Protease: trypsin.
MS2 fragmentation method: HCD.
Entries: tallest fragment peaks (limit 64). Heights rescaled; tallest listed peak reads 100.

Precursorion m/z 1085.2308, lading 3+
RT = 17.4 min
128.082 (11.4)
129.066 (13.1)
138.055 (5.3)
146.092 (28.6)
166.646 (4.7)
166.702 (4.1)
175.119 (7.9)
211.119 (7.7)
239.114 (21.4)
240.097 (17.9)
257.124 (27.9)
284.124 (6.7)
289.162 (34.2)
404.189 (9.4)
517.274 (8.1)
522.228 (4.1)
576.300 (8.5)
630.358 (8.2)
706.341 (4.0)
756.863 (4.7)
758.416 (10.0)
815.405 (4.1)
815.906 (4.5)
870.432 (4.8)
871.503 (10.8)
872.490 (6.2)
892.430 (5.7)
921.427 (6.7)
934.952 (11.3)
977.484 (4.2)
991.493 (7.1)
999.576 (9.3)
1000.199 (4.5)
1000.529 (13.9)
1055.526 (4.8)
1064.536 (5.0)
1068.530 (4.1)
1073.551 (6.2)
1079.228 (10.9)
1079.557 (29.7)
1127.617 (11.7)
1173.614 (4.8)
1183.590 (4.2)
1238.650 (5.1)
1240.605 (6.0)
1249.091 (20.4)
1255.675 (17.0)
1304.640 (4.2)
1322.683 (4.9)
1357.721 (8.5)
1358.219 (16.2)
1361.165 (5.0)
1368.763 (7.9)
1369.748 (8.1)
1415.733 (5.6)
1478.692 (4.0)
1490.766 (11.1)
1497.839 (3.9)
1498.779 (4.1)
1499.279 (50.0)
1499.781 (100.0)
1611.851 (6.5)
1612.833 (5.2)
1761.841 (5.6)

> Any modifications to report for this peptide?
No reportable modification.

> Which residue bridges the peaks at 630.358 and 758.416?
gap=128.058; residue=glutamine (Q); residue mass=128.059

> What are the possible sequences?
1. QQPADAAARPGVHETLNEIQQQLQLLDNR	almost certain

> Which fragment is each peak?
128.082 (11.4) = n/a
129.066 (13.1) = n/a
138.055 (5.3) = n/a
146.092 (28.6) = n/a
166.646 (4.7) = n/a
166.702 (4.1) = n/a
175.119 (7.9) = y1+
211.119 (7.7) = n/a
239.114 (21.4) = b2-H2O+
240.097 (17.9) = b2-NH3+
257.124 (27.9) = b2+
284.124 (6.7) = int. PAD
289.162 (34.2) = y2+
404.189 (9.4) = y3+
517.274 (8.1) = y4+
522.228 (4.1) = b5-H2O+
576.300 (8.5) = n/a
630.358 (8.2) = y5+
706.341 (4.0) = b14-NH3++
756.863 (4.7) = b15-NH3++
758.416 (10.0) = y6+
815.405 (4.1) = n/a
815.906 (4.5) = n/a
870.432 (4.8) = b17-NH3++
871.503 (10.8) = y7+
872.490 (6.2) = n/a
892.430 (5.7) = b9-NH3+
921.427 (6.7) = n/a
934.952 (11.3) = b18-NH3++
977.484 (4.2) = n/a
991.493 (7.1) = b19-NH3++
999.576 (9.3) = n/a
1000.199 (4.5) = n/a
1000.529 (13.9) = n/a
1055.526 (4.8) = b20-NH3++
1064.536 (5.0) = n/a
1068.530 (4.1) = n/a
1073.551 (6.2) = n/a
1079.228 (10.9) = precursor-H2O+++
1079.557 (29.7) = precursor-NH3+++
1127.617 (11.7) = y9+
1173.614 (4.8) = n/a
1183.590 (4.2) = n/a
1238.650 (5.1) = y10-NH3+
1240.605 (6.0) = n/a
1249.091 (20.4) = n/a
1255.675 (17.0) = y10+
1304.640 (4.2) = n/a
1322.683 (4.9) = n/a
1357.721 (8.5) = y24++
1358.219 (16.2) = y24++ isotope
1361.165 (5.0) = n/a
1368.763 (7.9) = y11+
1369.748 (8.1) = n/a
1415.733 (5.6) = n/a
1478.692 (4.0) = n/a
1490.766 (11.1) = y27-NH3++
1497.839 (3.9) = n/a
1498.779 (4.1) = n/a
1499.279 (50.0) = y27++
1499.781 (100.0) = y27++ isotope
1611.851 (6.5) = y13+
1612.833 (5.2) = n/a
1761.841 (5.6) = n/a

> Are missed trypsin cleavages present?
Zero.

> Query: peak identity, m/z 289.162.
The annotation at m/z 289.162 is y2+, which stands for the last 2 residues (NR), charge 1+.

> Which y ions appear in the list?
y1, y2, y3, y4, y5, y6, y7, y9, y10, y11, y13, y24 and y27.

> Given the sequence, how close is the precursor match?
The calculated m/z is 1085.2273, so the error is +3.3 ppm.